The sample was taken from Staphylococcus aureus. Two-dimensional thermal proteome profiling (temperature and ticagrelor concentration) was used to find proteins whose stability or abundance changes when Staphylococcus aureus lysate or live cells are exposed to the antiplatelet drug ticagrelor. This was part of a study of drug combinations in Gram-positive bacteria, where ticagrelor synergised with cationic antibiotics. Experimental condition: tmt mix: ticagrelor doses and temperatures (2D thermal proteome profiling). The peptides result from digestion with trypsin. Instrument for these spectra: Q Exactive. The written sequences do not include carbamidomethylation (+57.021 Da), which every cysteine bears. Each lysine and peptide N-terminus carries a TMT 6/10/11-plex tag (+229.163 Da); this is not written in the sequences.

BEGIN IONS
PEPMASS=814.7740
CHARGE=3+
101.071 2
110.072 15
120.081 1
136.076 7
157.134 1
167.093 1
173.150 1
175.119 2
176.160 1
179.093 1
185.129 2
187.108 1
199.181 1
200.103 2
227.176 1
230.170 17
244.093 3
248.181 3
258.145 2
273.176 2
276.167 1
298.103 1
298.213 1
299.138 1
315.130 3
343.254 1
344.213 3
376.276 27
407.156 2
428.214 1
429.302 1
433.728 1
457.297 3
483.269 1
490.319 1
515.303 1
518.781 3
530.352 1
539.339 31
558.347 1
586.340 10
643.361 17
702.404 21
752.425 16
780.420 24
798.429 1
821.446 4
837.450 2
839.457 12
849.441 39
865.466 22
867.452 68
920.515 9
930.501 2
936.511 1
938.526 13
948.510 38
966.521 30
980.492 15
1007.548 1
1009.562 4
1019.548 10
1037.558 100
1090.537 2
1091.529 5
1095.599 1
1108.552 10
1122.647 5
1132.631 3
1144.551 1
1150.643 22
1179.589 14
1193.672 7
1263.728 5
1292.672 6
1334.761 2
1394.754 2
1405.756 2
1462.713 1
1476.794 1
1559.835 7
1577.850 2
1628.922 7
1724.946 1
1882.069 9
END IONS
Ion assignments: 376.276 y1 +K; 539.339 y2 +Y; 702.404 y3 +Y; 865.466 y4 +Y; 980.492 y5 +D; 1108.552 y6 +Q; 1179.589 y7 +A; 1292.672 y8 +L; 1405.756 y9 +L; 1476.794 y10 +A; 344.213 b1 +N; 457.297 b2 +L; 586.340 b3 +E; 643.361 b4 +G; 780.420 b5 +H; 867.452 b6 +S; 966.521 b7 +V; 1037.558 b8 +A; 1150.643 b9 +L; 1263.728 b10 +L; 1334.761 b11 +A; 1577.850 b13 +QD; 1090.537 y6-18; 1091.529 y6-17; 849.441 b6-18; 948.510 b7-18; 1019.548 b8-18; 1132.631 b9-18; 1559.835 b13-18; 429.302 a2; 558.347 a3; 752.425 a5; 839.457 a6; 938.526 a7; 1009.562 a8; 1122.647 a9; 157.134 AL-28 internal; 185.129 AL internal; 187.108 SV internal; 199.181 LL-28 internal; 200.103 AQ internal; 227.176 LL internal; 244.093 QD internal; 258.145 SVA internal; 298.213 ALL internal; 315.130 AQD internal; 407.156 QDY internal; 428.214 LAQD internal; 101.071 imm. Q; 110.072 imm. H; 136.076 imm. Y; 230.170 cleaved tag
Proposed sequence: NLEGHSVALLAQDYYYK
Match probability: 0.99
Mods: only the fixed ones
Explained intensity: 90%
Cleavages seen: 16 of 16
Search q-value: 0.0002
Order not fixed by the main ion series: none